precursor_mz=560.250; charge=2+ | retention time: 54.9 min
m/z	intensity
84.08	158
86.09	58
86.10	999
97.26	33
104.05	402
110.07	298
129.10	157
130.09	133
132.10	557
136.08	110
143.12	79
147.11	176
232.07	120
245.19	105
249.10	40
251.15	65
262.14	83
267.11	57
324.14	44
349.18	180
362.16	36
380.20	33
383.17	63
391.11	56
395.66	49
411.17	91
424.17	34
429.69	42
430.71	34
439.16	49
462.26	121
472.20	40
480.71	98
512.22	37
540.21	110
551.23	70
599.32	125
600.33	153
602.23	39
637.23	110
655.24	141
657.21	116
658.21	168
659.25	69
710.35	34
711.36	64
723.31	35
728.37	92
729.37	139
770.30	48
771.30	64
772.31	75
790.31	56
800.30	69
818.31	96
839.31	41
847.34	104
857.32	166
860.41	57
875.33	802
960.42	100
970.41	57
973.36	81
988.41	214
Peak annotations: imm. L/I at 86.10, b8+ at 875.33, y1+ at 132.10, imm. H at 110.07, b9+ at 988.41, b8-H2O+ at 857.32, b6+ at 655.24, b5+ at 540.21, imm. Y at 136.08, b6-H2O+ at 637.23, y2+ at 245.19, a8+ at 847.34, a9+ at 960.42, b7+ at 818.31, b4+ at 411.17, b7-H2O+ at 800.30, a4+ at 383.17, internal HE at 267.11, b9-H2O+ at 970.41, a7+ at 790.31, internal GHED at 439.16, internal EGH at 324.14, internal HE-H2O at 249.10
Peptide call: SEGHEDYGLL, 99%
Monoisotopic mass: 1118.4880 Da
Bond coverage: 6 of 9
Neutral mass: 1118.485 Da
Residues the ladder does not order: S1-H4

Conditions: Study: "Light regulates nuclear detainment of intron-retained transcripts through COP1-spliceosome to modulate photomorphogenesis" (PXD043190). Organism of origin: Arabidopsis thaliana. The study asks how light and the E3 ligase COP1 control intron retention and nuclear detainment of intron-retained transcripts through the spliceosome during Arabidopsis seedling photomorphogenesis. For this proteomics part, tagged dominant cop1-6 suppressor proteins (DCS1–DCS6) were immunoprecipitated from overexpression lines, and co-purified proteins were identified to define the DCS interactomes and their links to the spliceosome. Sample details: genotype: DCS2 overexpression (YFP tag); treatment: immunoprecipitation bait DCS2 (YFP tag). The proteins were cleaved with trypsin. Peptides were fragmented with HCD and the spectra were recorded on Orbitrap Fusion.